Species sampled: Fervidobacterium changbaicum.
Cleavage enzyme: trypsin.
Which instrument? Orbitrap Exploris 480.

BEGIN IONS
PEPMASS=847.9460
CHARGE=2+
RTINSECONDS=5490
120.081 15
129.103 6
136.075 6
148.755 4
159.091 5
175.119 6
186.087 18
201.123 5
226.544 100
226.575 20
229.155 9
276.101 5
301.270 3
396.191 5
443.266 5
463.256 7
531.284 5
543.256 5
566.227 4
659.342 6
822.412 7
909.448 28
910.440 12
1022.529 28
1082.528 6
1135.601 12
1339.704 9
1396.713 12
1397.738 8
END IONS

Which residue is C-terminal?
Residue: arginine (R).

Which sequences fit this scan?
ANLGGFLLSYQDLQR [confident, 99%]

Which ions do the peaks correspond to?
- F immonium, 120.08
- Y immonium, 136.08
- y1, 175.12
- b2, 186.09
- internal LS, 201.12
- b5-NH3, 396.19
- y4, 531.28
- b6-NH3, 543.26
- y5, 659.34
- y6, 822.41
- y7, 909.45
- y8, 1022.53
- y9, 1135.60
- y11, 1339.70
- y12, 1396.71

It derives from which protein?
Diguanylate cyclase (CBS1_03215, A0ABX5QQU9), residues 388 to 402.

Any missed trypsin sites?
The peptide contains none.